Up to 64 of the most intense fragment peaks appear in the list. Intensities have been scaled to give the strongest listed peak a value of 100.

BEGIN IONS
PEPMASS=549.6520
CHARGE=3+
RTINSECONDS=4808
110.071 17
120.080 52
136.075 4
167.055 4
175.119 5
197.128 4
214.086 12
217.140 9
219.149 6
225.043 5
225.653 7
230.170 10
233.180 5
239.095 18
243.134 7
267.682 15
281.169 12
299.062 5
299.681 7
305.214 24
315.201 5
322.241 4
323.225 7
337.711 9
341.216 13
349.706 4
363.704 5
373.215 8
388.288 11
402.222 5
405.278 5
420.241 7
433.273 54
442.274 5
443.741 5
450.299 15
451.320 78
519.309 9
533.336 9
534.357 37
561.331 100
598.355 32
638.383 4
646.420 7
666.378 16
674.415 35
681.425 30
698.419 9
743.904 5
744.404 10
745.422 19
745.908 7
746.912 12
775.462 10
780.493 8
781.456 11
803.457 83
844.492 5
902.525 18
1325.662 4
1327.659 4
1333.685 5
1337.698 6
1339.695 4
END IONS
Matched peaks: y1 451.320, y2 598.355, y2++ 299.681, y3 745.422, y3++ 373.215, y4 844.492, b1 433.273, b2 561.331, b3 674.415, b4 803.457, b5 902.525, y2-CH4SO 534.357, y2-CH4SO++ 267.682, y3-CH4SO 681.425, y3-CH4SO++ 341.216, y4-CH4SO 780.493, a1 405.278, a2 533.336, a3 646.420, a4 775.462, internal LE 243.134, F immonium 120.080, whole tag 305.214
Top hit: (+304.21)-QQLEVFM(+15.99)K(+304.21), near certain
Theoretical neutral mass: 1645.9359 Da | Neutral mass: 1645.934 Da | Order not fixed by the main ion series: none

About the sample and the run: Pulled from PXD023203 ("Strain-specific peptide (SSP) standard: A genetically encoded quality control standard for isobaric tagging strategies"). Species sampled: Mus musculus. Experimental condition: material: liver; mixed channels: liver from 8 mouse strains (129S1/SvImJ, A/J, C57BL/6J, CAST/EiJ, NOD/ShiLtJ, NZO/HlLtJ, PWK/PhJ, WSB/EiJ). Protein cleavage by trypsin. Fragmentation by HCD; spectra measured on Orbitrap Eclipse.